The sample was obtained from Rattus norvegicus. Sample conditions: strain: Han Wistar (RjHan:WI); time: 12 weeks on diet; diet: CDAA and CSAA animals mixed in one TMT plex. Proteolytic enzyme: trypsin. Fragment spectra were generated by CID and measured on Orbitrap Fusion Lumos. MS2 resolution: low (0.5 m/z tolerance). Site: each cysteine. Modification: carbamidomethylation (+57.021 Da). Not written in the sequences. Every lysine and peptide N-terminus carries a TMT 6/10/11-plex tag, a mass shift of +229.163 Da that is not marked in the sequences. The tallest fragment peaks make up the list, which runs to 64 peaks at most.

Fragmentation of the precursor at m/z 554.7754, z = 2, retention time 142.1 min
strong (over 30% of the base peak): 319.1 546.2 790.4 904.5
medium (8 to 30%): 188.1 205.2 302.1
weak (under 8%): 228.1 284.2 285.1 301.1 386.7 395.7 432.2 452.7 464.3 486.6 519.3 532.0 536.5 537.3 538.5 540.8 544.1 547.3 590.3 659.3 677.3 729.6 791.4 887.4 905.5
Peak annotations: 205.2: y1 +W | 319.1: y2 +N | 432.2: y3 +I | 590.3: b4 | 677.3: b5 +S | 790.4: b6 +I | 904.5: b7 +N | 188.1: y1-NH3 | 302.1: y2-NH3 | 659.3: b5-H2O | 546.2: p-H2O++ | 905.5: b7 isotope
Putative IDs:
  ASDSSINW: 99%
Modifications: only the fixed ones
Chemical formula: C45[13C]4H74N11[15N]O17
Intensity explained: 87%
Cleavages seen: 4 of 7
Neutral mass: 1107.536 Da
Specificity: one end was not made by the enzyme